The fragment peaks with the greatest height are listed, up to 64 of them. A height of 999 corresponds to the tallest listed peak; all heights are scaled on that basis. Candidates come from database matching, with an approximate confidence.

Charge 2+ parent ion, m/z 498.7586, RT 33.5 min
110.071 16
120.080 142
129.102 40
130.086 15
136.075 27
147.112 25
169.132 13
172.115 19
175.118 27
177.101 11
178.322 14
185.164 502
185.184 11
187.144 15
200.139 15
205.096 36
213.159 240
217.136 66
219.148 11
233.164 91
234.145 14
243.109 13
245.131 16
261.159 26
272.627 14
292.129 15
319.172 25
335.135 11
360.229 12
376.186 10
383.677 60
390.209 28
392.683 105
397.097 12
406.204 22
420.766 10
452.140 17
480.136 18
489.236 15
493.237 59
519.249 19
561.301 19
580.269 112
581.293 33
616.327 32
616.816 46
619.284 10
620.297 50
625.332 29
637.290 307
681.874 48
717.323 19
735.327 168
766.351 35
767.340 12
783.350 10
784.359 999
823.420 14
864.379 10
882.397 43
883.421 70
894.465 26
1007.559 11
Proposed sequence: LVFGSSSGSR (0.99)
Mods: none | Elemental formula: C42H69N13O15 | Monoisotopic mass: 995.5036 Da | Mass error: -1.0 ppm | Explained intensity: 71% | Backbone bonds with an ion: 8 of 9 | Precursor neutral mass: 995.503 Da | Order not fixed by the main ion series: G8-S9
Ions assigned: y8 (784.359); a2 (185.164); y7 (637.290); b2 (213.159); imm(F) (120.080); y6 (580.269); y8²⁺ (392.683); y9 (883.421); y8-H2O²⁺ (383.677); y5 (493.237); FG internal (205.096); y8-H2O (766.351); y1 (175.118); y3 (319.172); y4 (406.204); FGS internal (292.129); y8-NH3 (767.340); b3 (360.229); FG-CO internal (177.101); y7-H2O (619.284)
Probably co-isolated: LFDTEGTGR (2+), giving b2 (261.159); b3 (376.186); y4 (390.209); y5 (519.249); y6 (620.297); y7 (735.327); y8 (882.397)

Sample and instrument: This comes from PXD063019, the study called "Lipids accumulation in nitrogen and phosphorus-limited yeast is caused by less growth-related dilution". Species listed for the study: Yarrowia lipolytica and Rhodotorula toruloides. Recorded for this sample: strain: IFO0880; material: cells; method: label-free data-dependent acquisition, Orbitrap Fusion Lumos. Protease: trypsin. Fragmentation used: HCD.